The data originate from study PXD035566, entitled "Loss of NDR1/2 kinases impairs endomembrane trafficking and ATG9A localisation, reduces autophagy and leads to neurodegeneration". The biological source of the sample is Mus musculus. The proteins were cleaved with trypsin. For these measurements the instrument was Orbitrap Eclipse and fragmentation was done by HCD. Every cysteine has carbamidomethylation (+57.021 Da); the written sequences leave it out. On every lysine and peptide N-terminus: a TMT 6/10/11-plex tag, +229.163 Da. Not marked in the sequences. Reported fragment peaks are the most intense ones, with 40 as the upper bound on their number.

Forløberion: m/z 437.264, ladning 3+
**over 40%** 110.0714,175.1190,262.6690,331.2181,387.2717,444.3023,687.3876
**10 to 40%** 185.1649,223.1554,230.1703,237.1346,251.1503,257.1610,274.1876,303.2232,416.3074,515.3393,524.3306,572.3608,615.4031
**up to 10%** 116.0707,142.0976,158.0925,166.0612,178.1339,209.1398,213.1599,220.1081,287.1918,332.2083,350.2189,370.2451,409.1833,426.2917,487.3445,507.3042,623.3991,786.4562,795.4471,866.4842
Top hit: TLAGDVHIVR (confidence 99%)
Modifications: only the fixed ones
Elemental formula: C55[13C]4H101N16[15N]O16
Calculated monoisotopic mass: 1308.7717 Da
Intensity explained: 93%
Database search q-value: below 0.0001
Protein match: Vacuolar protein sorting-associated protein 29 (Vps29, Q9QZ88)
Order not fixed by the main ion series: none
Peak identities:
175.1190  y1 +R
274.1876  y2 +V
387.2717  y3 +I
524.3306  y4 +H
262.6690  y4++
623.3991  y5 +V
795.4471  y7 +GD
866.4842  y8 +A
331.2181  b1 +T
444.3023  b2 +L
515.3393  b3 +A
572.3608  b4 +G
687.3876  b5 +D
786.4562  b6 +V
158.0925  y1-NH3
257.1610  y2-NH3
370.2451  y3-NH3
507.3042  y4-NH3
426.2917  b2-H2O
303.2232  a1
416.3074  a2
487.3445  a3
185.1649  int IV-CO
209.1398  int VH-CO
213.1599  int IV
223.1554  int HI-CO
237.1346  int VH
251.1503  int HI
350.2189  int VHI
409.1833  int GDVH
110.0714  H immonium
230.1703  tag ion